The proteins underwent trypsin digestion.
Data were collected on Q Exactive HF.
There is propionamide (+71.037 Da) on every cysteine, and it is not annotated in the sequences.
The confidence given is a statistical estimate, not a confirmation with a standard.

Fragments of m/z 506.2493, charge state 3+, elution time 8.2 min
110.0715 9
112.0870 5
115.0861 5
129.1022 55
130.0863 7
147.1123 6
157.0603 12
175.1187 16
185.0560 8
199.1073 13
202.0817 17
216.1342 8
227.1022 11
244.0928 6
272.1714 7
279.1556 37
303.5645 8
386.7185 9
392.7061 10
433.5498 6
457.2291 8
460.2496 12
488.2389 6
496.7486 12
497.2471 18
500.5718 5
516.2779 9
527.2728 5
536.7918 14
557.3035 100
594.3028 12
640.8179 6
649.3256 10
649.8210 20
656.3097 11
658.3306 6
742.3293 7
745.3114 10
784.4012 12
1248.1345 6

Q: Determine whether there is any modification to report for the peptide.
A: Yes (deamidation on N4).

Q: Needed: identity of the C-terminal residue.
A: R (arginine).

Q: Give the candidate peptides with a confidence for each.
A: SNQN[Deamidated]GKDSKPSTPR 0.99

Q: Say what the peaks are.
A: 112.0870 is imm. R-NH3, 175.1187 is y1+, 185.0560 is b2-NH3+, 199.1073 is int. TP, 202.0817 is b2+, 216.1342 is int. SK, 244.0928 is int. QN[Deamidated], 272.1714 is y2+, 279.1556 is y5++, 386.7185 is y7++, 460.2496 is y4+, 500.5718 is p-NH3+++, 536.7918 is y10++, 557.3035 is y5+, 594.3028 is y11++, 649.3256 is y12-H2O++, 649.8210 is y12-NH3++, 658.3306 is y12++, 745.3114 is b7+